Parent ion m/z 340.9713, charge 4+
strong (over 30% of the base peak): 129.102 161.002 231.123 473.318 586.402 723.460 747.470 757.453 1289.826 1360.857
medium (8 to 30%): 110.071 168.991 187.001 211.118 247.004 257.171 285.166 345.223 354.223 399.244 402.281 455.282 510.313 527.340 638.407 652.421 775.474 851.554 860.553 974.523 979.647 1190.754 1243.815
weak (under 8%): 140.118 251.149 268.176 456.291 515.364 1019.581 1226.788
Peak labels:
Imm-H 110.071
b2-NH3 211.118
int. HL 251.149
a3 257.171
b3 285.166
y3 345.223
y4-NH3 456.291
y4 473.318
b5 510.313
y5 586.402
b6 638.407
y6 723.460
b7-H2O 757.453
y7 851.554
y8 979.647
y11 1289.826
precursor 1360.857
Candidate: ARGPKKHLKRVA
How sure: 99%
Theoretical neutral mass: 1359.8575 Da | Matched intensity: 52% | Bonds covered: 8 of 11 | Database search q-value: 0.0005 | Neutral mass: 1359.856 Da | Residues the ladder does not order: R2-G3, R10-A12

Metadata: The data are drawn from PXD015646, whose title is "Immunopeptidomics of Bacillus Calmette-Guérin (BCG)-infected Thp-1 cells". The sample: organism: Homo sapiens infected with Mycobacterium bovis BCG; strain: THP-1; material: macrophage-like cells (PMA-differentiated); treatment: infection with BCG-GFP; extract: HLA class I-bound peptides (W6/32 immunoprecipitation); fraction: pooled even HPLC fractions. The spectra come from peptides that were not subjected to protease digestion. Source instrument: Orbitrap Fusion Lumos.